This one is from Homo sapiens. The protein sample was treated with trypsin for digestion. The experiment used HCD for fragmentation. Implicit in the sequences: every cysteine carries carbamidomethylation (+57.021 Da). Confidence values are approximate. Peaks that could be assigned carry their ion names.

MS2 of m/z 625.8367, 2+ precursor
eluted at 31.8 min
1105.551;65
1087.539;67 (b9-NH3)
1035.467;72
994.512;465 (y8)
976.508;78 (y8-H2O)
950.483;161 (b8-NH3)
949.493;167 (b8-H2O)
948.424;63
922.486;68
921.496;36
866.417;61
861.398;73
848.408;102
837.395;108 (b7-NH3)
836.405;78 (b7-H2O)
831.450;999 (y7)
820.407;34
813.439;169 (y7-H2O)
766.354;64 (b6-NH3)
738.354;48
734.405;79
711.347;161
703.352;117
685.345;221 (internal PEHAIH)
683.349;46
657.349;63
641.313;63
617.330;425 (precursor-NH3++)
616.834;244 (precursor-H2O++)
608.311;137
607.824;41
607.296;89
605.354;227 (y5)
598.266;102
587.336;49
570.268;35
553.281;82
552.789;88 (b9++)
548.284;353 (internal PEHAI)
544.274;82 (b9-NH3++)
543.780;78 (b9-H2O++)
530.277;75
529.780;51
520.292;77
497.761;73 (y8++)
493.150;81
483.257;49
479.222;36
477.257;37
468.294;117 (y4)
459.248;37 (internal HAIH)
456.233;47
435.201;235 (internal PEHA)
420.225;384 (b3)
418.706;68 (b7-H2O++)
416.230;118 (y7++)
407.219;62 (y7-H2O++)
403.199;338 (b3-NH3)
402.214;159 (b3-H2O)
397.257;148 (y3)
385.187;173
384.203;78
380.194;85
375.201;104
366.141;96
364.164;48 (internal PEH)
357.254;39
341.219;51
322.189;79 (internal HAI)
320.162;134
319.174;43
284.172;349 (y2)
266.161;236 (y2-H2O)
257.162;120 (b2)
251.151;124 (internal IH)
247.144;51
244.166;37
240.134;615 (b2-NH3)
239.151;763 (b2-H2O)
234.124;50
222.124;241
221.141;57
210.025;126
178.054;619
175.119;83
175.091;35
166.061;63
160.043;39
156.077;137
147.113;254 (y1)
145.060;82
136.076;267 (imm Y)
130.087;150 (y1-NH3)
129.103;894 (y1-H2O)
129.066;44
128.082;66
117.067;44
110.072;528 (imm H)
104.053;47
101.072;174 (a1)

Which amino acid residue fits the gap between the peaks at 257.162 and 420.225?
The step is 163.063; tyrosine (Y) has residue mass 163.063 and matches it.

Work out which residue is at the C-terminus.
K = lysine.

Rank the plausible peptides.
1. QKYPEHAIHK: 99%

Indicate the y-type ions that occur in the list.
y1, y2, y3, y4, y5, y7 and y8.

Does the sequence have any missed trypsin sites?
1: after K2.